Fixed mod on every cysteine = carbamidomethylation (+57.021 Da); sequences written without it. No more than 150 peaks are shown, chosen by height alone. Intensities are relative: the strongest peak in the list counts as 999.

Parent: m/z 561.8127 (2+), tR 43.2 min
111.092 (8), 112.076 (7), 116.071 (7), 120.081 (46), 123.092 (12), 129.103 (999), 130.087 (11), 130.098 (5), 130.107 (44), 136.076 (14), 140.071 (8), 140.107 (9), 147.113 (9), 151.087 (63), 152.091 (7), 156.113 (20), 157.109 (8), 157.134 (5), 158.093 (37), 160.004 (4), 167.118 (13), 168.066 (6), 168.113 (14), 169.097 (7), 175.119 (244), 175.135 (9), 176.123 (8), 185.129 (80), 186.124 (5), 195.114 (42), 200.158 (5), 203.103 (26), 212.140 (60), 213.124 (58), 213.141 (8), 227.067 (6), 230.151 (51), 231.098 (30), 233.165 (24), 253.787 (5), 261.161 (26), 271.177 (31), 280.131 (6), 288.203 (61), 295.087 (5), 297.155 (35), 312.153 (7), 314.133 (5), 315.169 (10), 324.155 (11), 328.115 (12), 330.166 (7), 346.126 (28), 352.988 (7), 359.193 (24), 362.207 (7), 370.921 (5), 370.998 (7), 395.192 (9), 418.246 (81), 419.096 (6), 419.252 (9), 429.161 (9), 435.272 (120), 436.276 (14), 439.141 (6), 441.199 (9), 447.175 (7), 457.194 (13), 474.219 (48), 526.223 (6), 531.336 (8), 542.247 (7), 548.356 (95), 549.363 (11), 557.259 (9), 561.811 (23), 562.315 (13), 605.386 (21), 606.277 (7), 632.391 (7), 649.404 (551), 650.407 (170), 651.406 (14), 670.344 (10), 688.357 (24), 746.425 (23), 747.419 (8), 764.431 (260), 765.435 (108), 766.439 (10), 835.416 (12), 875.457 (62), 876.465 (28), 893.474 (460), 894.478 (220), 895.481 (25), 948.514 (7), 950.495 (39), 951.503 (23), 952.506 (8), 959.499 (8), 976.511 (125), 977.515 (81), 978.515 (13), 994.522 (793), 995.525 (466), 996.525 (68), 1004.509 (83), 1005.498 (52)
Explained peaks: y_1 at 175.119, y_2 at 288.203, y_3 at 435.272, y_4 at 548.356, y_5 at 649.404, y_6 at 764.431, y_7 at 893.474, y_8 at 994.522, b_2 at 230.151, b_3 at 359.193, b_4 at 474.219, b_6 at 688.357, b_7 at 835.416, b_8 at 948.514, y_1-H2O at 157.109, y_1-NH3 at 158.093, y_2-NH3 at 271.177, y_3-NH3 at 418.246, y_6-H2O at 746.425, y_7-H2O at 875.457, y_8-H2O at 976.511, b_2-H2O at 212.140, b_2-NH3 at 213.124, b_4-NH3 at 457.194, b_5-H2O at 557.259, b_6-H2O at 670.344, parent^2 at 561.811, internal-TE-CO at 203.103, internal-TE at 231.098, internal-IF-CO at 233.165, internal-IF at 261.161, internal-DTI-H2O at 312.153, internal-TED-H2O at 328.115, internal-DTI at 330.166, internal-TED at 346.126, internal-TIF at 362.207, internal-TEDT at 447.175, imm(F) at 120.081, y_1 M+1 at 176.123, b_2-H2O M+1 at 213.141, y_3-NH3 M+1 at 419.252, y_3 M+1 at 436.276, y_4 M+1 at 549.363, parent^2 M+1 at 562.315, y_5 M+1 at 650.407, y_5 M+2 at 651.406, y_6 M+1 at 765.435, y_6 M+2 at 766.439, y_7-H2O M+1 at 876.465, y_7 M+1 at 894.478, y_7 M+2 at 895.481, y_8-H2O M+1 at 977.515, y_8-H2O M+2 at 978.515, y_8 M+1 at 995.525, y_8 M+2 at 996.525
Call: KTEDTIFLR, firm
PTMs: none
Formula: C50H83N13O16
Calculated mass: 1121.6081 Da
Precursor error: +2.5 ppm
Backbone bonds with an ion: 8 of 8
Measured neutral mass: 1121.611 Da
Residues whose order the peaks leave open: none

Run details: The sample comes from Homo sapiens. Precursor fragmentation: HCD.